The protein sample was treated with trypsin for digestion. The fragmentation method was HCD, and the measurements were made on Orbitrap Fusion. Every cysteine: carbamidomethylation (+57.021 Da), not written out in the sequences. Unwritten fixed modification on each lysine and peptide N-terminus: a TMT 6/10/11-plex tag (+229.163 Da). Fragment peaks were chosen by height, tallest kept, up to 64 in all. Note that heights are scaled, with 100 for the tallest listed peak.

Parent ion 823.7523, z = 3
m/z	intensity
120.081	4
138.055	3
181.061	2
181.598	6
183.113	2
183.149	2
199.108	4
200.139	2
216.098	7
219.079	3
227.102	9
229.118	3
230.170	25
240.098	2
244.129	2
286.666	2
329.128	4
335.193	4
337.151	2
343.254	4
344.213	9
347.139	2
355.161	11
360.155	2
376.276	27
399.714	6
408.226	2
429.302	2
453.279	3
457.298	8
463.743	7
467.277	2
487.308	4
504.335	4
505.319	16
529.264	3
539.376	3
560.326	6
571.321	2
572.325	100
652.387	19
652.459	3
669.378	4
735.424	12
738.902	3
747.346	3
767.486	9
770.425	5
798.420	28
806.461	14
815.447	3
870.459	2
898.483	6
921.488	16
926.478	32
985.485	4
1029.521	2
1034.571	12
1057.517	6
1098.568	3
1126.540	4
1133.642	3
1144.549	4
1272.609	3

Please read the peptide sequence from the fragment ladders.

The 3+ precursor at m/z 823.7523 corresponds to a neutral mass of 2468.235 Da.

Reading from the C-terminal end, the y series starts at water plus a proton (19.018):
y1 376.276: +357.258 = K(+229.16)
y2 505.319: +129.043 = E
y3 652.387: +147.068 = F
y5 870.459: +218.072 = a gap, perhaps A + M(+15.99), or M + S
y6 985.485: +115.026 = D
y7 1098.568: +113.083 = L/I
Remaining mass between the last y ion and MH+: 1370.67 = a gap of unknown composition

b series, read from the N-terminus, starting from a proton (1.007):
b1 344.213: +343.206 = N with the terminal +229.16
b2 457.298: +113.085 = L/I
b3 572.325: +115.027 = D
b4 669.378: +97.053 = P
b5 798.420: +129.042 = E
b6 926.478: +128.058 = Q
b7 1057.517: +131.039 = M
b8 1144.549: +87.032 = S
b9 1272.609: +128.060 = Q

Between the cleavages of b 1272.609 and y 1098.568, by the precursor mass: 99.07 = V

These steps get as far as NLDPEQMSQVLD<gap 218.072>FEK, leaving the gaps open. L = Leu or Ile.

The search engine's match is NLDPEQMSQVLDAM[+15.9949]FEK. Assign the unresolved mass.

218.072 = AM[+15.9949] (calculated 218.073)
Peptide mass: 2468.233 Da (calculated).

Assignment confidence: 0.99
Peak labels: {"b3+": 572.325, "b6+": 926.478, "b5+": 798.420, "y1+": 376.276, "whole tag": 230.170, "y3+": 652.387, "y2+": 505.319, "y6-CH4SO+": 921.488, "y5-CH4SO+": 806.461, "y4-CH4SO+": 735.424, "y7-CH4SO+": 1034.571, "PEQ internal": 355.161, "PE internal": 227.102, "b1+": 344.213, "b2+": 457.298, "SQ internal": 216.098, "a6+": 898.483, "b7+": 1057.517, "a5+": 770.425, "b8-H2O+": 1126.540, "b4+": 669.378, "y6+": 985.485, "immonium F": 120.081, "y2-H2O+": 487.308, "PE-CO internal": 199.108, "QMS-H2O internal": 329.128, "b8+": 1144.549, "b9+": 1272.609, "MS internal": 219.079, "y7+": 1098.568, "LD internal": 229.118, "y8-CH4SO+": 1133.642, "y5+": 870.459, "a2+": 429.302, "PEQ-H2O internal": 337.151, "QMS internal": 347.139, "a7+": 1029.521}